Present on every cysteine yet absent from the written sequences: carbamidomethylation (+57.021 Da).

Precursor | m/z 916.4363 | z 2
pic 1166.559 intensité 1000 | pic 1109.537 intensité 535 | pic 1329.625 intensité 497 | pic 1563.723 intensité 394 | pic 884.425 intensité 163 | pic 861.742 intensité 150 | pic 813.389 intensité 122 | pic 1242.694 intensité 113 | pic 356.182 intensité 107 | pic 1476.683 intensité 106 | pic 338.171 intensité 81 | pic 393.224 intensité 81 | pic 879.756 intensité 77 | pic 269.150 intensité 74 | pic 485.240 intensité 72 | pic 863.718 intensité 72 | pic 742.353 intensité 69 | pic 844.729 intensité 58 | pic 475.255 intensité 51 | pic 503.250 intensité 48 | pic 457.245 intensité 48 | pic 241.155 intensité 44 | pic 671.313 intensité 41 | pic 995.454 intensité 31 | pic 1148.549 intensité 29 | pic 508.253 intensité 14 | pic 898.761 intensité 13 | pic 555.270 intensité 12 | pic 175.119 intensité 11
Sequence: [+26.0157]-LESFYGPQAAAYDAFR, probability 80%
Observed mass: 1830.858 Da
Fragment matches: y1 = 175.119, y3 = 393.224, y4 = 508.253, y5 = 671.313, y6 = 742.353, y7 = 813.389, y8 = 884.425, y10 = 1109.537, y10++ = 555.270, y11 = 1166.559, y12 = 1329.625, y13 = 1476.683, y14 = 1563.723, b2 = 269.150, b3 = 356.182, b4 = 503.250, y9-NH3 = 995.454, y11-H2O = 1148.549, b3-H2O = 338.171, b4-H2O = 485.240, a2 = 241.155, a4 = 475.255

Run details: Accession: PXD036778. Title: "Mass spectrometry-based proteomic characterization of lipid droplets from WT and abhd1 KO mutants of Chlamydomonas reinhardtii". Species of origin: Chlamydomonas reinhardtii. Digestion enzyme: trypsin. Spectrometer: Q Exactive HF.